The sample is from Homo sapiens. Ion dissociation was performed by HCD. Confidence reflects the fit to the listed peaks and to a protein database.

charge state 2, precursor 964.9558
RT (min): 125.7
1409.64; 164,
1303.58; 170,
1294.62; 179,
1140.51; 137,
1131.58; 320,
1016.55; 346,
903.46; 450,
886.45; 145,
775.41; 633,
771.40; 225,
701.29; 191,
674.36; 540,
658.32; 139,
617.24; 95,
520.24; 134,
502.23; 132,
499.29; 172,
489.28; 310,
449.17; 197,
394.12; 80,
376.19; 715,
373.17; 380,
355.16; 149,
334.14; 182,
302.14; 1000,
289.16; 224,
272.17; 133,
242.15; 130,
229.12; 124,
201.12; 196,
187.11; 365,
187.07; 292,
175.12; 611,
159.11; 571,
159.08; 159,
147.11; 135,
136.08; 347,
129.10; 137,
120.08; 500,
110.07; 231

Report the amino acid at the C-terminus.
Arginine, i.e. R.

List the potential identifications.
SVDAFDYDLQTGQISNR, probability 0.99

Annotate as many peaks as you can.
{"immonium F": 120.08, "immonium Y": 136.08, "int(TG)": 159.08, "a2": 159.11, "y1": 175.12, "int(DA)": 187.07, "b2": 187.11, "int(IS)": 201.12, "int(DL)": 229.12, "int(LQ)": 242.15, "y2": 289.16, "b3": 302.14, "int(DAF)": 334.14, "b4-18": 355.16, "b4": 373.17, "y3": 376.19, "int(DYD)": 394.12, "int(DAFD)": 449.17, "y4": 489.28, "b5-18": 502.23, "b5": 520.24, "y6": 674.36, "y7": 775.41, "y8-17": 886.45, "y8": 903.46, "y9": 1016.55, "y10": 1131.58}

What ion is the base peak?
Assignment for m/z 302.14: b3, i.e. the first 3 residues (SVD), charge 1+.

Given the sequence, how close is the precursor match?
Theoretical m/z 964.9529; mass error +3.0 ppm.

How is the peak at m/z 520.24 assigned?
The peak at m/z 520.24 is the ion b5, which here means the first 5 residues (SVDAF), charge 1+.